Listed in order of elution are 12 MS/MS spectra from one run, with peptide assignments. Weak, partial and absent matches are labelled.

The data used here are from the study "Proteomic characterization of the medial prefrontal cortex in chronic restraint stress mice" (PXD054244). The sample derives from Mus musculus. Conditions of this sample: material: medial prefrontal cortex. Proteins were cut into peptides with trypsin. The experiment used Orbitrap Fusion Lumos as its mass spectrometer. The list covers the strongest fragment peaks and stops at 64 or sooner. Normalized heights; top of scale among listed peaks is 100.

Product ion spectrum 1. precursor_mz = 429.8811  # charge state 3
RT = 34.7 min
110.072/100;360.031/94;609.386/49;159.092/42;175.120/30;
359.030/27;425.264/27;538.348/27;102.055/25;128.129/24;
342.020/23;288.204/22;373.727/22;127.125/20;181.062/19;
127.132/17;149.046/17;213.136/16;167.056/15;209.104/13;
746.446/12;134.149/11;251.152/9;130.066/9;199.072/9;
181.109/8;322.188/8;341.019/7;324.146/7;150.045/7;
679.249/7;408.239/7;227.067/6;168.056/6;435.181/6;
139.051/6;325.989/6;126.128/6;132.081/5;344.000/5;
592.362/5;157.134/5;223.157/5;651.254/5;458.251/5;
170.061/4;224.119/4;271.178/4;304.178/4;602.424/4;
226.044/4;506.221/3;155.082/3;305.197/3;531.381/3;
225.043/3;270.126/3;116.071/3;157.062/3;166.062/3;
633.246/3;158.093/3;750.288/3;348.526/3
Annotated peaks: imm E 102.055 | imm H 110.072 | y1-NH3 158.093 | imm W 159.092 | y1 175.120 | internal HA-CO 181.109 | a2 199.072 | internal HA 209.104 | y3++ 213.136 | internal LH-CO 223.157 | b2 227.067 | internal LH 251.152 | y2-NH3 271.178 | y2 288.204 | y5++ 305.197 | internal HAL 322.188 | internal WH 324.146 | y6++ 373.727 | y3-NH3 408.239 | y3 425.264 | y7-NH3++ 458.251 | y4 538.348 | y5-NH3 592.362 | y5 609.386 | a5 651.254 | b5 679.249 | y6 746.446 | b6 750.288
Proposed peptide: Q[Ammonia-loss]DEWHALHLR
Reliability: 60%
Alternative assignments: something else [40%]

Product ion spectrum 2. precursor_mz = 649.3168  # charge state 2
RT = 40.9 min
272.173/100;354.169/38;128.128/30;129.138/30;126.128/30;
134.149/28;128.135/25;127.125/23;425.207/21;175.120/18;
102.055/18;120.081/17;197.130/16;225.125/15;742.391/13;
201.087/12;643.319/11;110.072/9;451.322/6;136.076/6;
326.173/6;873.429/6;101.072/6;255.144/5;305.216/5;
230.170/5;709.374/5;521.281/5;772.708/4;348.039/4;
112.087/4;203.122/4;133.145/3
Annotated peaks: imm Q 101.072 | imm E 102.055 | imm R-NH3 112.087 | y1 175.120 | a2 197.130 | internal EA 201.087 | b2 225.125 | y2-NH3 255.144 | y2 272.173 | a3 326.173 | b3 354.169 | b4 425.207 | y5 643.319 | y6 742.391 | y7 873.429
Proposed peptide: Q[Ammonia-loss]LEAMVQQDPR
Reliability: 70%
Alternative assignments: something else [30%]

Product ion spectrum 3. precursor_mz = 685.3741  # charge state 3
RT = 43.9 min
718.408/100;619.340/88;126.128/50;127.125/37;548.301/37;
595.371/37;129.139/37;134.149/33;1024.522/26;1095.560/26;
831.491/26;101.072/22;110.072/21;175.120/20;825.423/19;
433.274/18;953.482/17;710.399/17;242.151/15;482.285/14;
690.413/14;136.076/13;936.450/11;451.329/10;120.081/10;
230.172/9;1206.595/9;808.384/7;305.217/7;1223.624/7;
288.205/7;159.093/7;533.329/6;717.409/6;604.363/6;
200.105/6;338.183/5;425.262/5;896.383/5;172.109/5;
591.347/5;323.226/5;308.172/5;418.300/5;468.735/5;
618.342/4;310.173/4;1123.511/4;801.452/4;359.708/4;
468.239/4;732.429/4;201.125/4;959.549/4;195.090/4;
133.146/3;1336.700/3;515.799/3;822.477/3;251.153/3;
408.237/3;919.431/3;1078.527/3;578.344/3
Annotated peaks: nothing assigned
Proposed peptide: unidentified

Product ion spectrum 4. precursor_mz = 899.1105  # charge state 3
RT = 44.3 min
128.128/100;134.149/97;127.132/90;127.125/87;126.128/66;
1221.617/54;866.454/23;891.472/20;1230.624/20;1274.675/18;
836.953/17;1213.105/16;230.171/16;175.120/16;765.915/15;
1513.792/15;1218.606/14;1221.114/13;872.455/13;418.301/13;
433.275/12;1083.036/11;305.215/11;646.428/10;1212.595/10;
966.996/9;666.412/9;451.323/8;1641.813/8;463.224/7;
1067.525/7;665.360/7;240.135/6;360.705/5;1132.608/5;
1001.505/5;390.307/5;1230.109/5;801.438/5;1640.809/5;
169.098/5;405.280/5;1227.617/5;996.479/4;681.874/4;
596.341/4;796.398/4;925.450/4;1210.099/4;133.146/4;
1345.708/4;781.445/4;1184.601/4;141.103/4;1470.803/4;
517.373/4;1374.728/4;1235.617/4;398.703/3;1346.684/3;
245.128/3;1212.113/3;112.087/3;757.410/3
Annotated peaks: nothing assigned
Proposed peptide: none found

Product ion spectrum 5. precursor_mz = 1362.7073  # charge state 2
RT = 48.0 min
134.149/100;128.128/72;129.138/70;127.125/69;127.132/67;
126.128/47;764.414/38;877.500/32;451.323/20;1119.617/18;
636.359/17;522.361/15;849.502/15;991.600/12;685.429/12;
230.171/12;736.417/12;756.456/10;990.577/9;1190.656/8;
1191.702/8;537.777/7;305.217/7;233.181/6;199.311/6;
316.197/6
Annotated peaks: a6 736.417 | b6 764.414 | a7 849.502 | b7 877.500
Proposed peptide: ISFRM[Oxidation]LIN[Deamidated]QHTLLFGGDTNPAHPK
Reliability: 20%
Alternative assignments: ISFRM[Oxidation]LINQ[Deamidated]HTLLFGGDTNPAHPK [5%]; ISFRM[Oxidation]LINQHTLLFGGDTN[Deamidated]PAHPK [5%]; something else [70%]

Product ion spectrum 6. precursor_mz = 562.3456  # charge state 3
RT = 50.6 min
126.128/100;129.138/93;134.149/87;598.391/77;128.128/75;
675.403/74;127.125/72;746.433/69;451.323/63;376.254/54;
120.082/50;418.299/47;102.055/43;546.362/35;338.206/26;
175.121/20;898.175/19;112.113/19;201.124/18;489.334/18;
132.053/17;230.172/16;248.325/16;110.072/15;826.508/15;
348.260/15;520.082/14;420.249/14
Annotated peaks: y1 175.121 | y6++ 338.206 | y6 675.403 | y7 746.433
Proposed peptide: AVIQVSQIVAKGMIAR with an M+1 precursor
Reliability: 35%
Alternative assignments: something else [65%]

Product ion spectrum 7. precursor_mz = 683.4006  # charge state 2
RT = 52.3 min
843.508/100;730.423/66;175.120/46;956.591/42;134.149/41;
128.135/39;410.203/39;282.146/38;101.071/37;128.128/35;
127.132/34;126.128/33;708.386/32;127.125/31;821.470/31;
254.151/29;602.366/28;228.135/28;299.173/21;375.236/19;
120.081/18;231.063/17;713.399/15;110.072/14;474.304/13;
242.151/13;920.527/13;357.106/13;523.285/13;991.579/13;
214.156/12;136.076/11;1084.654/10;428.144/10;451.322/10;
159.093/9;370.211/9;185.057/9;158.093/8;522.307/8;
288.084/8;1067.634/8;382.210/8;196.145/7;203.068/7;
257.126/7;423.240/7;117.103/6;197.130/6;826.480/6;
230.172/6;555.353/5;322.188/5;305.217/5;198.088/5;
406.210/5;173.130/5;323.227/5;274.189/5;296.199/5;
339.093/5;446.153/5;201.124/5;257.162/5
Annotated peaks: imm Q 101.071 | y1-NH3 158.093 | internal VT-CO 173.130 | y1 175.120 | internal VT 201.124 | internal QI-CO 214.156 | internal VQ 228.135 | internal QI 242.151 | a3 254.151 | internal QQ 257.126 | y2-NH3 257.162 | y2 274.189 | b3 282.146 | internal AVQ 299.173 | internal LQQ 370.211 | y3 375.236 | a4 382.210 | b4 410.203 | y4 474.304 | b5 523.285 | y5 602.366 | y6-NH3 713.399 | y6 730.423 | y7-NH3 826.480 | y7 843.508 | y8 956.591 | y9-NH3 1067.634 | y9 1084.654
Proposed peptide: Q[Ammonia-loss]AVQILQQVTVR
Reliability: 55%
Alternative assignments: QAVQ[Ammonia-loss]ILQQVTVR [20%]; something else [25%]

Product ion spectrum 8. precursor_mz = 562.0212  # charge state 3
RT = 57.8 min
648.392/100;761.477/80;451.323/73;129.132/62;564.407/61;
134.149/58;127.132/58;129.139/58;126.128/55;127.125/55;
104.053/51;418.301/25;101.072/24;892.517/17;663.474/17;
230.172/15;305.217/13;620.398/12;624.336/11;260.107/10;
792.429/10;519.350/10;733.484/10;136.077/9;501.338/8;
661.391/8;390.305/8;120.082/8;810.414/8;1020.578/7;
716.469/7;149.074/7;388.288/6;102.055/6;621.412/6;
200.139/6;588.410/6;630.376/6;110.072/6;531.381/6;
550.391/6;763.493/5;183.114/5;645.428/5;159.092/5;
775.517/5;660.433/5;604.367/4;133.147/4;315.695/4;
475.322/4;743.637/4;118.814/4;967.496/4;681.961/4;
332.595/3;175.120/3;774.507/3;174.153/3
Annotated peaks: nothing assigned
Proposed peptide: no peptide assigned

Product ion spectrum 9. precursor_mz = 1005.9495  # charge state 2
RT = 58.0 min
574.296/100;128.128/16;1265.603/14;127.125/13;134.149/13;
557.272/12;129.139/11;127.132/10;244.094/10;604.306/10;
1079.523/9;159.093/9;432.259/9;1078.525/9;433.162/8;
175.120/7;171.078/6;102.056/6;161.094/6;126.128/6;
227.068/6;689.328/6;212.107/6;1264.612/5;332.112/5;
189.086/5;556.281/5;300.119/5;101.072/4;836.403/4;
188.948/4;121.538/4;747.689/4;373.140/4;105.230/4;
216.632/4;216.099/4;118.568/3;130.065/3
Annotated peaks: imm Q 101.072 | imm E 102.056 | imm W 159.093 | a2 161.094 | b2-H2O 171.078 | y1 175.120 | b2 189.086 | internal PN 212.107 | internal NT 216.099 | internal DQ 244.094 | b3-H2O 300.119 | internal SED 332.112 | internal EDQ 373.140 | b4 433.162 | y5-H2O 556.281 | y5-NH3 557.272 | y5 574.296 | y6 689.328 | y7 836.403 | y9 1078.525 | y9 iso1 1079.523 | y10 1264.612
Proposed peptide: TSEDQWWELFDPNTSR
Reliability: 99%
Alternative assignments: none
Modifications: none
Molecular formula: C89H123N23O31
Species: Mus musculus
Order taken from the database: T1-S2, E3-D4, Q5-W6, E8-L9, P12-S15

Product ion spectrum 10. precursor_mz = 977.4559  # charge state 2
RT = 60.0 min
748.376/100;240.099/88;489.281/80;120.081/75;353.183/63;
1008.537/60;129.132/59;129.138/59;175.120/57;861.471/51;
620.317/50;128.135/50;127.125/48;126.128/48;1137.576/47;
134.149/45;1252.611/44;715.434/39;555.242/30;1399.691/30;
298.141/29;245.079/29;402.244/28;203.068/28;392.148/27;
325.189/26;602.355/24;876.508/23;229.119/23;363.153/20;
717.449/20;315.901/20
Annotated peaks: imm F 120.081 | y1 175.120 | internal DS 203.068 | internal LD 229.119 | b2 240.099 | internal DE 245.079 | a3 325.189 | b3 353.183 | internal FDE 392.148 | y3 402.244 | y4 489.281 | b5 555.242 | y5 620.317 | y6 748.376 | y7 861.471 | y8 1008.537 | y9 1137.576 | y10 1252.611 | y11 1399.691
Proposed peptide: Q[Ammonia-loss]QLDSFDEFIQMSVQR
Reliability: 35%
Alternative assignments: QQ[Ammonia-loss]LDSFDEFIQMSVQR [35%]; something else [30%]

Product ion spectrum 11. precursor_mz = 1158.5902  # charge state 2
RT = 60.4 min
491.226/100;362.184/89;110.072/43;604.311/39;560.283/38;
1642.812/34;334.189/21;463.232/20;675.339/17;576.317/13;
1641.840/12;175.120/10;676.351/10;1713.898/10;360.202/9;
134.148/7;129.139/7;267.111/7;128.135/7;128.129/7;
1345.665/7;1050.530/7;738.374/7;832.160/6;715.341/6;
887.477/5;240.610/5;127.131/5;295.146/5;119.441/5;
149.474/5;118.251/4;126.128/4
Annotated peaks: imm H 110.072 | y1 175.120 | internal HE 267.111 | internal FF 295.146 | a3 334.189 | y3 360.202 | b3 362.184 | a4 463.232 | b4 491.226 | y5 560.283 | a5 576.317 | b5 604.311 | b6 675.339 | y9 1050.530
Proposed peptide: Q[Ammonia-loss]LHELAPSIFFYLVDAEQGR
Reliability: 40%
Alternative assignments: something else [60%]

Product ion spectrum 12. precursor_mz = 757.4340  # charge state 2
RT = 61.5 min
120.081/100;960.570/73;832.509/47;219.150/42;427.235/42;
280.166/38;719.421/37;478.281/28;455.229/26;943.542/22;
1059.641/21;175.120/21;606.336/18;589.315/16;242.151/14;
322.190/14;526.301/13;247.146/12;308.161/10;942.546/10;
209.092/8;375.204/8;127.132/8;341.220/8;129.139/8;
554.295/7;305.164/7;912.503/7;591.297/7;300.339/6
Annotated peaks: imm F 120.081 | y1 175.120 | b2 209.092 | internal VF-CO 219.150 | internal QL 242.151 | internal VF 247.146 | a3 280.166 | y2-NH3 305.164 | b3 308.161 | y2 322.190 | internal VQL 341.220 | internal FVQ 375.204 | a4 427.235 | b4 455.229 | y4 478.281 | a5 526.301 | b5 554.295 | y5-NH3 589.315 | y5 606.336 | y6 719.421 | y7 832.509 | y8-NH3 943.542 | y8 960.570 | y9 1059.641
Proposed peptide: Q[Ammonia-loss]PVFVQLLQGVFR
Reliability: 70%
Alternative assignments: something else [30%]